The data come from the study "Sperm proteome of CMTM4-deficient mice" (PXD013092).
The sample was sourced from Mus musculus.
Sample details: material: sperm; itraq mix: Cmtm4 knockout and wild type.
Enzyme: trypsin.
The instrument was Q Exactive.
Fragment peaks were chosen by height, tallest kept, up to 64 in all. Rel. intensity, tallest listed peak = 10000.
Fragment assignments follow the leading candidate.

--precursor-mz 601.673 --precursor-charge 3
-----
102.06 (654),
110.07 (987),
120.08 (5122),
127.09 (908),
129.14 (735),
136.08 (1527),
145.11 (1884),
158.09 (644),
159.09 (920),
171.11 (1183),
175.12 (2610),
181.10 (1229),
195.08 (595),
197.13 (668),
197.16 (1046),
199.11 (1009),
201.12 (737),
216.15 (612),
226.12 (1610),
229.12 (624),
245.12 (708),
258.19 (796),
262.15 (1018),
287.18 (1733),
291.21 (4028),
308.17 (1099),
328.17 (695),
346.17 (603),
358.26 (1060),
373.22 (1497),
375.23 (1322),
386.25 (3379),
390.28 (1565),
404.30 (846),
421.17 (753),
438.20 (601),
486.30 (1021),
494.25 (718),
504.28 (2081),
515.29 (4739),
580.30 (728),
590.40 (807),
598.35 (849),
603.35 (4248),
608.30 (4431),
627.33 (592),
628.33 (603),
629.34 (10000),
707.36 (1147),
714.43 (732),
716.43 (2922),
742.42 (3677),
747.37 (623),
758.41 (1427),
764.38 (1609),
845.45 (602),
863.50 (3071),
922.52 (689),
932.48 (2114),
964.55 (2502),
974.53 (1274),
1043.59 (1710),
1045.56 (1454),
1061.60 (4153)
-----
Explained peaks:
* 102.06 = imm(E)
* 120.08 = imm(F)
* 145.11 = cleaved tag
* 158.09 = y1-NH3
* 171.11 = internal AV
* 175.12 = y1
* 181.10 = internal PT-H2O
* 199.11 = internal PT
* 201.12 = internal LS
* 216.15 = b1
* 229.12 = internal VE
* 245.12 = y2-NH3
* 262.15 = y2
* 287.18 = b2
* 328.17 = internal PTF-H2O
* 346.17 = internal PTF
* 358.26 = a3
* 375.23 = y3
* 386.25 = b3
* 504.28 = y4
* 515.29 = b4
* 603.35 = y5
* 629.34 = b5
* 714.43 = a6
* 716.43 = y6
* 742.42 = b6
* 863.50 = y7
* 922.52 = b8-H2O
* 964.55 = y8
* 1043.59 = y9-H2O
* 1061.60 = y9
Call: (itraq4)-AAVENLPTFLVELSR
Match confidence: 99%
Alternatives: none close
Mods: an iTRAQ 4-plex tag on the N-terminus; Molecular formula: C79[13C]3H135N20[15N]O24; Intensity explained: 63%; Bonds covered: 14 of 14; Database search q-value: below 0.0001; Protein match: Importin subunit beta-1 (Kpnb1, P70168); Residues: 28-42; Protein's organism: Mus musculus; Observed mass: 1801.997 Da; Residues the ladder does not order: none